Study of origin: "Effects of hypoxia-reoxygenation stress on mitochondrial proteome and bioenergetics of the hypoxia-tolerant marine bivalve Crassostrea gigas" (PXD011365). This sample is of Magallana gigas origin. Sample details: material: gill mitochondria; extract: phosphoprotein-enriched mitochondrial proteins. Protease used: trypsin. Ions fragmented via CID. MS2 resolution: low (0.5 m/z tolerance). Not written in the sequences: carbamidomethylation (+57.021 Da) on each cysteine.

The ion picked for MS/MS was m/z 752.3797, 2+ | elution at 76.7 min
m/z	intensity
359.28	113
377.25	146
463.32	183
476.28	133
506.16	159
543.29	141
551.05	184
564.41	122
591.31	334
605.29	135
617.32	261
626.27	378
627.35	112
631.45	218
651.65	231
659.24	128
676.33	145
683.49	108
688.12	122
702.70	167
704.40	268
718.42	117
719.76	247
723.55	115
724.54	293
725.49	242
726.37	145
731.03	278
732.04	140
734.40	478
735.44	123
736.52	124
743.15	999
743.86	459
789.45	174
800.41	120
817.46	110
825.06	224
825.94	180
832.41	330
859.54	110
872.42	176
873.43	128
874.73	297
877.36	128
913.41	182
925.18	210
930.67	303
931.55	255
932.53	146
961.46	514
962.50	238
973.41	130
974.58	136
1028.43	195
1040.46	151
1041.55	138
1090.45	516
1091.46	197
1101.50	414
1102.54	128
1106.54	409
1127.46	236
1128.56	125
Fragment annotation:
377.25: y(3) +ETK
476.28: y(4) +V
591.31: y(5) +D
704.40: y(6) +L
832.41: y(7) +Q
961.46: y(8) +E
1090.45: y(9) +E
543.29: b(5)
800.41: b(7) +EQ
913.41: b(8) +L
1028.43: b(9) +D
1127.46: b(10) +V
743.15: precursor-H2O(2+)
962.50: y(8) iso1
1091.46: y(9) iso1
1128.56: b(10) iso1
Candidates:
1) VSNLEEQLDVETK (confidence 99%)
Elemental formula: C63H106N16O26
Precursor mass error: -1.0 ppm
Share of listed intensity explained: 33%
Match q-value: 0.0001
Residues whose order the peaks leave open: V1-L4, E11-K13